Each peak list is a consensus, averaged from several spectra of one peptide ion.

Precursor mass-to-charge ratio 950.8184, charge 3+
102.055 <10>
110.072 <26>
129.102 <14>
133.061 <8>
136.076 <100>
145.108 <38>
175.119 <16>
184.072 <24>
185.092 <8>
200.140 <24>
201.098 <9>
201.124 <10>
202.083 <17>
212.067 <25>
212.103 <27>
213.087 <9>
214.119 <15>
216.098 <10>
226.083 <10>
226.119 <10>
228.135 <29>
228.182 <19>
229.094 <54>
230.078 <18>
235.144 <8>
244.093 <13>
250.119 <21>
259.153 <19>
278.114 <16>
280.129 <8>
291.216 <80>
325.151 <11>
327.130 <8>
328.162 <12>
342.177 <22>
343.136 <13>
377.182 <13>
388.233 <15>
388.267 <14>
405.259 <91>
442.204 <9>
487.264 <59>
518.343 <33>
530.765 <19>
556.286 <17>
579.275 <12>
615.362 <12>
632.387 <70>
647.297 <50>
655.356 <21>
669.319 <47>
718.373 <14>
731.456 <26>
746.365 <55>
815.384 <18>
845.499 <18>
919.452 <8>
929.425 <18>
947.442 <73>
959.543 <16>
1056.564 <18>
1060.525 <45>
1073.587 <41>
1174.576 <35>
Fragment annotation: y_1 at 291.216, y_2 at 405.259, y_3 at 518.343, y_4 at 632.387, y_5 at 731.456, y_6 at 845.499, y_7 at 959.543, y_8 at 1073.587, b_1 at 259.153, b_3 at 487.264, b_4 at 647.297, b_5 at 746.365, b_7 at 947.442, b_8 at 1060.525, b_9 at 1174.576, y_2-NH3 at 388.233, y_4-NH3 at 615.362, y_8-NH3 at 1056.564, b_6-H2O at 815.384, b_7-H2O at 929.425, a_5 at 718.373, a_7 at 919.452, SN-H2O internal at 184.072, NI-CO internal at 200.140, NN-CO internal at 201.098, SN internal at 202.083, VN internal at 214.119, NI internal at 228.135, NN internal at 229.094, NY-CO internal at 250.119, NY internal at 278.114, VNN internal at 328.162, NIN internal at 342.177, NNN internal at 343.136, NYV internal at 377.182, NNNV internal at 442.204, imm Y at 136.076, whole tag at 145.108
Interpretation: [+144.1021]-NLDC[+57.0215]VSNINYVNNINNNVNINK[+144.1021], probability 99%
Mods: an iTRAQ 4-plex tag on the N-terminus, carbamidomethylation on C4 and an iTRAQ 4-plex tag on K22
Calculated mass: 2849.4334 Da
Intensity explained: 75%
Backbone bonds with an ion: 15 of 21

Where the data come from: This one is from Plasmodium falciparum. For these spectra the fragmentation method was HCD.